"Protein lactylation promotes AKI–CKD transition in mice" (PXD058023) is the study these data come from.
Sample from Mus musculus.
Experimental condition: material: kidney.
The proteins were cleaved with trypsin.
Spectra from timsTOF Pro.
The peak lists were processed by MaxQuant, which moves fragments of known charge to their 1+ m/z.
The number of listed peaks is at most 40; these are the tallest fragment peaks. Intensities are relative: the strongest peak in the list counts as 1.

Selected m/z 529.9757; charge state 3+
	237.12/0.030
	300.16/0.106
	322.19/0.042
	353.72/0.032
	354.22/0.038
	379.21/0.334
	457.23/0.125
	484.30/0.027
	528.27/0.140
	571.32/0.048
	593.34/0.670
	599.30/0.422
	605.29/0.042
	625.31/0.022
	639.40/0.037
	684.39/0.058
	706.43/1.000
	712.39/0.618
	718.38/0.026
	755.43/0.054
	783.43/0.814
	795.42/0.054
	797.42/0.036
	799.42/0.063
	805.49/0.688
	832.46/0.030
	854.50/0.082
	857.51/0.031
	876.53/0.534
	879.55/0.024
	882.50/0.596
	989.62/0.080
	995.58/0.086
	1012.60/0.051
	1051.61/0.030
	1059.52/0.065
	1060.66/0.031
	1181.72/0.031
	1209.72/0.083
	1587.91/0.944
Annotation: y_2 +FR at 322.19; y_3 +G at 379.21; y_4 +K[hydroxyisobutyryl] at 593.34; y_5 +I at 706.43; y_5²⁺ at 353.72; y_6 +V at 805.49; y_7 +A at 876.53; y_8 +L at 989.62; y_9 +A at 1060.66; b_3 +RYH at 457.23; b_4 +A at 528.27; b_5 +A at 599.30; b_5²⁺ at 300.16; b_6 +L at 712.39; b_7 +A at 783.43; b_8 +V at 882.50; b_9 +I at 995.58; b_10 +K[hydroxyisobutyryl] at 1209.72; a_6 at 684.39; a_7 at 755.43; a_8 at 854.50; a_10 at 1181.72; precursor at 1587.91
Interpretation: RYHAALAVIK[hydroxyisobutyryl]GFR
Est. probability: 90%
Calculated monoisotopic mass: 1586.9045 Da; Error: +0.5 ppm; Share of listed intensity explained: 92%; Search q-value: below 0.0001; Protein match: Peroxisomal membrane protein 4 (Pxmp4, Q9JJW0); Residues the ladder does not order: R1-H3, F12-R13